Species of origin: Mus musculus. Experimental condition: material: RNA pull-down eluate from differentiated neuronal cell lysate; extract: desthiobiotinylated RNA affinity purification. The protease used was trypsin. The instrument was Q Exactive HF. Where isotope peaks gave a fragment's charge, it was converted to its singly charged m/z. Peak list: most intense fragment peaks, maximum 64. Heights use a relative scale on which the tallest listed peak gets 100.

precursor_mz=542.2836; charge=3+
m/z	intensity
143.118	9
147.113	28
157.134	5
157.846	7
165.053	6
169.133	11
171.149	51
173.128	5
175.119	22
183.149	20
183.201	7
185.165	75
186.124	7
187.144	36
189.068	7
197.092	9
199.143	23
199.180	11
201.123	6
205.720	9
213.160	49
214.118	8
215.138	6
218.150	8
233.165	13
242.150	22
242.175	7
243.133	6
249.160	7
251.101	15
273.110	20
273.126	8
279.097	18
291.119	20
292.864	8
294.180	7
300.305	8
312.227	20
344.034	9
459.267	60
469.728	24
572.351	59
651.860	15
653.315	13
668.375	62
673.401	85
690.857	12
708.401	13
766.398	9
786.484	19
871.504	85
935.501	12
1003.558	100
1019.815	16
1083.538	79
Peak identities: [(175.119, "y1"), (459.267, "y4"), (572.351, "y5"), (673.401, "y6"), (786.484, "y7"), (279.097, "b2"), (251.101, "a2")]
First choice: YDTLAQM[+15.9949]LTLGNIR [very likely]
Modifications: oxidation on M7; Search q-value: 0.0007; Protein: tRNA (adenine(58)-N(1))-methyltransferase non-catalytic subunit TRM6 (Trmt6, Q8CE96); Residues the ladder does not order: Y1-D2, T3-M7, G11-I13